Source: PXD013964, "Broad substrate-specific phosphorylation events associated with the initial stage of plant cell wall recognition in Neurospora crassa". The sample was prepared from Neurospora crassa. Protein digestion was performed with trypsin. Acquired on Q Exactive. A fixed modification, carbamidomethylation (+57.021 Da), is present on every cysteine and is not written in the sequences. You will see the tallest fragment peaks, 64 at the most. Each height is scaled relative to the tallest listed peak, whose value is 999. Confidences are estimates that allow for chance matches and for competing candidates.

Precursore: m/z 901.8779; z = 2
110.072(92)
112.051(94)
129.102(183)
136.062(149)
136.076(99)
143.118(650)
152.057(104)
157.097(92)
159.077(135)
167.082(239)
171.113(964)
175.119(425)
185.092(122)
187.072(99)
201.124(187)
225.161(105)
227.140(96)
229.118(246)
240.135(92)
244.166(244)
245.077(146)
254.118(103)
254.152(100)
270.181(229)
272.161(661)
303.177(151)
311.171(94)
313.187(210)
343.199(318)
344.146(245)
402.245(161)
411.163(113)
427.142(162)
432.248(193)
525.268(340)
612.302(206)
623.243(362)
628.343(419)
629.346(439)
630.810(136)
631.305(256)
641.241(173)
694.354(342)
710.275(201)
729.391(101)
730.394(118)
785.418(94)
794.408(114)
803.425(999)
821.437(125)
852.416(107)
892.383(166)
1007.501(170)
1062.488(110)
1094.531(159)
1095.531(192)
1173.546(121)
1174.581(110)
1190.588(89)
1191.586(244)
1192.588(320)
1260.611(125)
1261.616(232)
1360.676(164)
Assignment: AVVEDEGIS[Phospho]LSPDS[Phospho]PK
Reliability: very high, 99%
Modified residues: phosphorylation on S9 and phosphorylation on S14 | Molecular formula: C70H117N17O34P2 | Precursor error: -0.6 ppm | Intensity explained: 31% | Cleavages seen: 6 of 15 | Source protein: AMP-activated protein kinase glycogen-binding domain-containing protein (NCU06247, Q7SBR0) | Protein's organism: Neurospora crassa | Precursor neutral mass: 1801.741 Da
Identified fragments: 244.166 y2, 411.163 y3, 623.243 y5, 710.275 y6, 171.113 b2, 270.181 b3, 129.102 y1-H2O, 227.140 y2-NH3, 313.187 y3-H3PO4, 525.268 y5-H3PO4, 612.302 y6-H3PO4, 892.383 y8-H3PO4, 1062.488 y10-H3PO4, 143.118 a2, 344.146 int(VED)